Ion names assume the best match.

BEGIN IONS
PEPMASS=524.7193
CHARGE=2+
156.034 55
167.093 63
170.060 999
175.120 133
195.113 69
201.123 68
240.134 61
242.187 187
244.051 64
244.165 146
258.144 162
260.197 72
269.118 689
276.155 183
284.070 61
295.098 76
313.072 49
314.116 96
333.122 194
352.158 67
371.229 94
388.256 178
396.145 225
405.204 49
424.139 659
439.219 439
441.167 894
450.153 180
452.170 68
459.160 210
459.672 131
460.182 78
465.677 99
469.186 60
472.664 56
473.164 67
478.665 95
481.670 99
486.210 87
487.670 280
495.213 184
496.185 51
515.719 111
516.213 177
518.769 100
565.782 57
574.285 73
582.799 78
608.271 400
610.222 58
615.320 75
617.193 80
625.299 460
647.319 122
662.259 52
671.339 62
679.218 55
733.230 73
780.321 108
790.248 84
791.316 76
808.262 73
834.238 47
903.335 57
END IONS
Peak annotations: y2 +EK = 276.155 | y3 +Y = 439.219 | y4 +W = 625.299 | b2 +IK = 242.187 | b3 +E(fe) = 424.139 | b4 +W = 610.222 | y2-H2O = 258.144 | y4-NH3 = 608.271 | a3 = 396.145 | precursor-H2O^2 = 515.719 | precursor-NH3^2 = 516.213
Possible peptides: {"IKEWYEK and an iron(III) ion in place of three protons (+52.911 Da), position not fixed by the fragments": 0.90}
From protein: Keratin, type I cytoskeletal 10 (KRT10, P13645)
Protein positions: 178-184
Measured neutral mass: 1047.424 Da

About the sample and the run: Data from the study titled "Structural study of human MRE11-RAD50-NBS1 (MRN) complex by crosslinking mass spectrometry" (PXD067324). The biological source of the sample is Homo sapiens. Experimental condition: material: purified recombinant MRN complex with ATM and DNA; strain: Expi293F (expression host); treatment: BS3 crosslinking with 80 bp dsDNA, ATP and ATM; extract: in-gel trypsin digest. enzyme=trypsin. Tandem mass spectra were obtained on Orbitrap Exploris 480. These are deconvoluted peaks, so an ion of higher charge, the precursor included, can appear at its 1+ m/z.